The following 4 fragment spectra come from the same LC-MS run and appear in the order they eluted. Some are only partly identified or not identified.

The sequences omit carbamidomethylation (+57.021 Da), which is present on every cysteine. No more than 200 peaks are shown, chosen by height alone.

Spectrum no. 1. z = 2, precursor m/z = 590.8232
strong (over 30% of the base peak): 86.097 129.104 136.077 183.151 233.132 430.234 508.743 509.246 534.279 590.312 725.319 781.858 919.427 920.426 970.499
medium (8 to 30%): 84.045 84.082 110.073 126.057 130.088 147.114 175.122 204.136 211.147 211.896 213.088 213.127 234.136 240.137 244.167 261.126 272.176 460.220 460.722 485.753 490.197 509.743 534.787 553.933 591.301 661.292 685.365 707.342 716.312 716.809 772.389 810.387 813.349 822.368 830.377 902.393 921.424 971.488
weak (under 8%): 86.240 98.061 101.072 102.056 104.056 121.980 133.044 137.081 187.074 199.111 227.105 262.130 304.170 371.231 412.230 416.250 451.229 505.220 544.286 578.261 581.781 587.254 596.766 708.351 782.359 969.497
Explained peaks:
147.114	y1 +K
244.167	y2 +P
416.250	y4 +TA
685.365	y7 +PGD
772.389	y8 +S
970.499	y10 +PT
485.753	y10^2
534.279	y11^2 +P
211.147	b2 +LP
129.104	y1-18
130.088	y1-17
183.151	a2
84.082	imm(K-17)
86.097	imm(L/I)
Candidate peptides:
* LPPTSPGDTAPK, probability 0.99
Calculated mass: 1179.6136 Da; Protein's organism: Homo sapiens; Order not fixed by the main ion series: P3-T4, P6-D8, T9-A10

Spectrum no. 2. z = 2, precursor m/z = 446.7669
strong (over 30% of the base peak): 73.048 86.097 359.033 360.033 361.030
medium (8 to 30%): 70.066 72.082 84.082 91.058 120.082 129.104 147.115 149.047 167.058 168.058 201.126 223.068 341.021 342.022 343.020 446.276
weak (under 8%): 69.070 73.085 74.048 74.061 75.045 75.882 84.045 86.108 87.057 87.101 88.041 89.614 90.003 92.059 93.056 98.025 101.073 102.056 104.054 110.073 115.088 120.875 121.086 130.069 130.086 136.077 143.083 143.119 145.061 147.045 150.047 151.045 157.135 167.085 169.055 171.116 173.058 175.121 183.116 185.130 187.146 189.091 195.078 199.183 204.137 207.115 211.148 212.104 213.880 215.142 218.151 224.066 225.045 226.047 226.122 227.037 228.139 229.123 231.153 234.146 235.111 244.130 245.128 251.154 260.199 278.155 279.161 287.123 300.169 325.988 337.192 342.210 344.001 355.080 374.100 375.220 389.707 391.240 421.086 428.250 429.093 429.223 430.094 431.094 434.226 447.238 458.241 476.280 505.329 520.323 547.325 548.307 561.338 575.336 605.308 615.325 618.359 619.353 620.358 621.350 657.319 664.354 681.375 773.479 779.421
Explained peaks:
147.115	y1 +K
260.199	y2 +L
375.220	y3 +D
476.280	y4 +T
575.336	y5 +V
779.421	y7 +GF
171.116	b2 +LG
129.104	y1-18
130.086	y1-17
300.169	b3-18
615.325	b6-18
143.119	a2
72.082	imm(V)
74.061	imm(T)
84.082	imm(K-17)
86.097	imm(L/I)
88.041	imm(D)
120.082	imm(F)
73.085	imm(V) isotope
87.101	imm(L/I) isotope
121.086	imm(F) isotope
Candidate peptides:
* LGFVTDLK, probability 0.65

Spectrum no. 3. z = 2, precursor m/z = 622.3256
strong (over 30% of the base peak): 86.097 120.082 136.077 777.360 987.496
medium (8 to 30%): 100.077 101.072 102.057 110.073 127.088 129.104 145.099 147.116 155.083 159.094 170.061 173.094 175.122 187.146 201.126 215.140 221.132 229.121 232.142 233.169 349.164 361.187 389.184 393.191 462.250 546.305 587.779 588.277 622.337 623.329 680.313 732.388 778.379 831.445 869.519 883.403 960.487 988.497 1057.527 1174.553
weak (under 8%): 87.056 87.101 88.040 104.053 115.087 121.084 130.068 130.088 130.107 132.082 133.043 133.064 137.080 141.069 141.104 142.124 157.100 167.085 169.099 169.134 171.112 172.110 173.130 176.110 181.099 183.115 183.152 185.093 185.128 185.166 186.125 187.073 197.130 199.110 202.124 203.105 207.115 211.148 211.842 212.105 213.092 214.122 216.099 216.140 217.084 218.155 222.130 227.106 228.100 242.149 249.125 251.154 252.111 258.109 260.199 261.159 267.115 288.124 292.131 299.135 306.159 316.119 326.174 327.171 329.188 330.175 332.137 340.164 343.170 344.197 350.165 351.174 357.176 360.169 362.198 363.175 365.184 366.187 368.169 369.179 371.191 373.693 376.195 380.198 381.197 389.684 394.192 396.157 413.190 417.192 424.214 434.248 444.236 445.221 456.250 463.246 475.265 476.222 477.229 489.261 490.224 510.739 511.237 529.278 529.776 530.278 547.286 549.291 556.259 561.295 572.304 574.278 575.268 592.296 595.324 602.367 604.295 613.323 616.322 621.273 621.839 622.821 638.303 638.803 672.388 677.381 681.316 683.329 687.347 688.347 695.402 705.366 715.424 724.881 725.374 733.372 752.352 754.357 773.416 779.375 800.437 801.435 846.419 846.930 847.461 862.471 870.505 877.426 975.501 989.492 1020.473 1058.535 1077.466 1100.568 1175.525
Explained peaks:
175.122	y1 +R
232.142	y2 +G
475.265	y5 +GSV
546.305	y6 +A
732.388	y7 +W
831.445	y8 +V
960.487	y9 +E
1057.527	y10 +P
529.278	y10^2
413.190	b3 +WPE
680.313	b5-18
613.323	parent-18^2
102.057	imm(E)
159.094	imm(W)
529.776	y10^2 isotope
530.278	y10^2 2nd isotope
681.316	b5-18 isotope
1058.535	y10 isotope
Candidate peptides:
* WPEVWAGSVGR, probability 0.90
Calculated mass: 1242.6146 Da; Protein's organism: Homo sapiens; Order not fixed by the main ion series: G7-V9

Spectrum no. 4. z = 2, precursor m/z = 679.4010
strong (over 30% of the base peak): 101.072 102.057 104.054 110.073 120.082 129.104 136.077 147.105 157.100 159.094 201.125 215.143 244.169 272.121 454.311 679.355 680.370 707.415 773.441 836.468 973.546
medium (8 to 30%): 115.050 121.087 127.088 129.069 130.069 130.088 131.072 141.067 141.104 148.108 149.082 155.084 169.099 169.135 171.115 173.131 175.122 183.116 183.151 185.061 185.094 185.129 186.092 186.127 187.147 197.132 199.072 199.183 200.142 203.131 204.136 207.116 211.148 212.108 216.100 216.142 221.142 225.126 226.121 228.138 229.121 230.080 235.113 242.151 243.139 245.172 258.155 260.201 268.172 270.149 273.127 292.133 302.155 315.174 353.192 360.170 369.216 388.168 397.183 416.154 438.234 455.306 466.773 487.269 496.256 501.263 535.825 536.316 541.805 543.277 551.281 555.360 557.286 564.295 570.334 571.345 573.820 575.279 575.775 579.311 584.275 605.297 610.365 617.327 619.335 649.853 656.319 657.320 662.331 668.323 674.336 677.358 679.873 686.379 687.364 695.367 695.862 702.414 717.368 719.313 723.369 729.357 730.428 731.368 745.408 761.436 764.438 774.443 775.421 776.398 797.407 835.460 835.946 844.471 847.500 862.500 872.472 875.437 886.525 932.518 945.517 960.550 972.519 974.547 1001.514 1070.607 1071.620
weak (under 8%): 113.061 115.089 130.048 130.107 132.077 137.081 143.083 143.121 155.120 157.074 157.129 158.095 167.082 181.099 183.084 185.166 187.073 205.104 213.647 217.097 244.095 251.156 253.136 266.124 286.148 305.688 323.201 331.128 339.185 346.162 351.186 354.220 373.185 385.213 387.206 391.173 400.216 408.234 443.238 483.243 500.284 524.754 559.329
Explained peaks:
260.201	y2 +IK
454.311	y4 +PP
555.360	y5 +T
702.414	y6 +F
773.441	y7 +A
886.525	y8 +L
1070.607	y10 +PS
535.825	y10^2
201.125	b2 +LS
385.213	b4 +SP
1001.514	b10
130.088	y1-17
570.334	y11-18^2
183.116	b2-18
270.149	b3-18
173.131	a2
369.216	internal PSLA
617.327	internal PSLAFT
120.082	imm(F)
121.087	imm(F) isotope
774.443	y7 isotope
Candidate peptides:
* LSSPSLAFTPPIK, probability 0.99
Calculated mass: 1356.7653 Da; Protein's organism: Homo sapiens; Order not fixed by the main ion series: L1-S2, I12-K13

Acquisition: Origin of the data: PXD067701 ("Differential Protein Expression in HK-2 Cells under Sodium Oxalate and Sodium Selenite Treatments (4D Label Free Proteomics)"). The sample comes from Homo sapiens. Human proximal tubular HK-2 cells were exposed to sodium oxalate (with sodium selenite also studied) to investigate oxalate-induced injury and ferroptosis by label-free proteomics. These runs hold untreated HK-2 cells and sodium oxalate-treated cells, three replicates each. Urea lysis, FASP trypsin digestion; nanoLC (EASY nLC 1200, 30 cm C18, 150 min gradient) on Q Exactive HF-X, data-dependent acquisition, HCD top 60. The sample: strain: HK-2; material: cells; treatment: sodium oxalate. Enzyme: trypsin. Fragmentation | HCD.